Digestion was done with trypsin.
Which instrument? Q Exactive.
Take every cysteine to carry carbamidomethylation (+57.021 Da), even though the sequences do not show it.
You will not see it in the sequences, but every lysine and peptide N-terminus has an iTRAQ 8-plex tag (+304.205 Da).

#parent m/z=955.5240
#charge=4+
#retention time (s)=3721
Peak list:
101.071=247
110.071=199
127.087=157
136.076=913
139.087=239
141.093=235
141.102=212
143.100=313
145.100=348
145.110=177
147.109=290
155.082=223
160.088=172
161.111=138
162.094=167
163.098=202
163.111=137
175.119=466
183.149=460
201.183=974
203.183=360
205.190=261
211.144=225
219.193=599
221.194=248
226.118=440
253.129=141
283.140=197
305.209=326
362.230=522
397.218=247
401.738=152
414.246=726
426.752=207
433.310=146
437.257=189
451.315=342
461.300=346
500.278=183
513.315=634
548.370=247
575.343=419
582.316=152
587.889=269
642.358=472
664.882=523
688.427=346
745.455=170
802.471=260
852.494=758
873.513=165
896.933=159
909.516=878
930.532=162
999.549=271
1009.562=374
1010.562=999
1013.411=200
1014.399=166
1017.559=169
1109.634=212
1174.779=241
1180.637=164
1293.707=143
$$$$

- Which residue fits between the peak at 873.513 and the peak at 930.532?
  It works out to 57.019, which fits glycine (G) (residue mass 57.021).

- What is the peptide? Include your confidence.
  GVNIGGAGSYIYEKPLAEGPQVTGPIEVPAAR
ID confidence: secure

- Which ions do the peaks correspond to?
  101.071 imm(Q), 127.087 int. GP-CO, 136.076 imm(Y), 155.082 int. GP, 175.119 y1, 183.149 int. PL-CO, 211.144 int. PL, 226.118 int. PQ, 283.140 int. GPQ, 362.230 b1, 397.218 y4-NH3, 414.246 y4, 426.752 y8²⁺, 433.310 a2, 461.300 b2, 513.315 y5, 575.343 b3, 642.358 y6, 688.427 b4, 745.455 b5, 802.471 b6, 852.494 y8, 873.513 b7, 909.516 y9, 930.532 b8, 999.549 b9-H2O, 1009.562 b14²⁺, 1010.562 y10, 1017.559 b9, 1109.634 y11, 1180.637 b10, 1293.707 b11